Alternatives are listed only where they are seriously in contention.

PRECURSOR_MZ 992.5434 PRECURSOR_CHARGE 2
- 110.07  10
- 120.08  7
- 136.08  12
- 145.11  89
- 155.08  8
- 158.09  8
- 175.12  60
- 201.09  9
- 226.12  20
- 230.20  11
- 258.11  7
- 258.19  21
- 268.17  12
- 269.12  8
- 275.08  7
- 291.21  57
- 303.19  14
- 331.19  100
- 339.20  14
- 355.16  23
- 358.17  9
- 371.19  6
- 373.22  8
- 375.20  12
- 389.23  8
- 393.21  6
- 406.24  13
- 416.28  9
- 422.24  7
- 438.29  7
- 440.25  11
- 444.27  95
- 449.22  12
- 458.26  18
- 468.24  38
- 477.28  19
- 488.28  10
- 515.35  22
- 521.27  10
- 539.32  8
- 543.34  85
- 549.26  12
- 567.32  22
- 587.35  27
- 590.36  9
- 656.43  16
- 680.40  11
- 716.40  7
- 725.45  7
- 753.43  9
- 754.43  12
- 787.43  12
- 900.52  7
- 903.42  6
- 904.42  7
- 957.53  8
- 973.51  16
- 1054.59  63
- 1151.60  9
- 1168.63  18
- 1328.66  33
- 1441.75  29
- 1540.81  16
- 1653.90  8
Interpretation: [iTRAQ4plex]-WLVLC[Carbamidomethyl]NPGLAEVIAER [near certain, 99%]
Calculated monoisotopic mass: 1983.0734 Da
Error: -0.6 ppm
Explained intensity: 70%
Bond coverage: 14 of 15
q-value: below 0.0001
Source protein: Glycogen phosphorylase, muscle form (Pygm, Q9WUB3)
Protein positions: 492-507
Protein's organism: Mus musculus
Observed mass: 1983.072 Da
Peak identities: 145.11 intact tag, 155.08 int. PG, 158.09 y1-NH3, 175.12 y1, 201.09 int. AE, 268.17 int. PGL, 269.12 int. NPG, 275.08 int. C[Carbamidomethyl]N, 303.19 a1, 331.19 b1, 339.20 int. PGLA, 358.17 y3-NH3, 371.19 int. GLAE, 375.20 y3, 416.28 a2, 444.27 b2, 468.24 int. PGLAE, 488.28 y4, 515.35 a3, 543.34 b3, 567.32 int. PGLAEV, 587.35 y5, 656.43 b4, 716.40 y6, 787.43 y7, 900.52 y8, 957.53 y9, 1054.59 y10, 1151.60 y11-NH3, 1168.63 y11, 1328.66 y12, 1441.75 y13, 1540.81 y14, 1653.90 y15

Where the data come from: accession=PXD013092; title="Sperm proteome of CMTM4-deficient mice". The analysed material came from Mus musculus. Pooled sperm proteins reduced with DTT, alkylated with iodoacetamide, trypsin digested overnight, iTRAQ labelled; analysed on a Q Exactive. Experimental condition: material: sperm; itraq mix: Cmtm4 knockout and wild type. The enzyme used for digestion was trypsin. The instrument used was Q Exactive.